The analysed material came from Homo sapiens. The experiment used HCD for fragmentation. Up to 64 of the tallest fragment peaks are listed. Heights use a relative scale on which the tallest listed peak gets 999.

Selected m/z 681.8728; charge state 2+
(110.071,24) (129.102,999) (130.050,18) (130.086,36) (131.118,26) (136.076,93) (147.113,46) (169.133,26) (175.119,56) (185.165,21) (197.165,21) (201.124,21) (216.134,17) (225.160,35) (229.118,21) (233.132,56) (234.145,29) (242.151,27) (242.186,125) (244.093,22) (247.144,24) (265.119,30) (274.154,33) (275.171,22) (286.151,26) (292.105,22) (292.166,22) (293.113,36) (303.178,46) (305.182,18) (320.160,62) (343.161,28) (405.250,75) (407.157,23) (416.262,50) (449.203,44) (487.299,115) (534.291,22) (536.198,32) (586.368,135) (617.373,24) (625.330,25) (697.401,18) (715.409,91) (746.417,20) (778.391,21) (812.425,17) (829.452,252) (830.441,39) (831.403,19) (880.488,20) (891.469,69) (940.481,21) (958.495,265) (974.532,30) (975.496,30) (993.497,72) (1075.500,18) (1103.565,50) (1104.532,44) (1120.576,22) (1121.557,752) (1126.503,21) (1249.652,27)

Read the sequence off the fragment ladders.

A neutral mass of 1361.731 Da follows from the precursor at m/z 681.8728 with charge 2+.

In the y series, reading runs from the C-terminus and begins at water plus a proton (19.018):
y2 303.178: +284.160 = a gap that may be Q + R (this step gives no order)
y3 416.262: +113.084 = L/I
y4 487.299: +71.037 = A
y5 586.368: +99.069 = V
y6 715.409: +129.041 = E
y7 829.452: +114.043 = N
y8 958.495: +129.043 = E
y9 1121.557: +163.062 = Y
y10 1249.652: +128.095 = K
Subtract the last y ion from the whole peptide (MH+): 113.09 = L/I

b series read N-terminus first; origin at a proton (1.007):
b2 242.186: +241.179 = a gap that may be K + L/I (this step gives no order)
b3 405.250: +163.064 = Y
b4 534.291: +129.041 = E

What the steps support is LKYENEVAL{284.160}; they leave the rest open. L stands for leucine or isoleucine, which have the same mass.

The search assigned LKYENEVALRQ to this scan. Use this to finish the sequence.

- RQ: calculated 284.160, observed 284.160
Whole peptide: calculated 1361.730 Da, measured 1361.731.

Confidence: 99%
Peak assignments: 303.178 y2, 416.262 y3, 487.299 y4, 586.368 y5, 715.409 y6, 829.452 y7, 958.495 y8, 1121.557 y9, 1249.652 y10, 625.330 y10 2+, 242.186 b2, 405.250 b3, 534.291 b4, 130.050 y1-NH3, 286.151 y2-NH3, 697.401 y6-H2O, 812.425 y7-NH3, 940.481 y8-H2O, 1104.532 y9-NH3, 225.160 b2-NH3, 201.124 int. EV-CO, 229.118 int. EV, 244.093 int. EN, 265.119 int. YE-CO, 292.166 int. KY, 293.113 int. YE, 343.161 int. NEV, 407.157 int. YEN, 536.198 int. YENE, 136.076 Imm-Y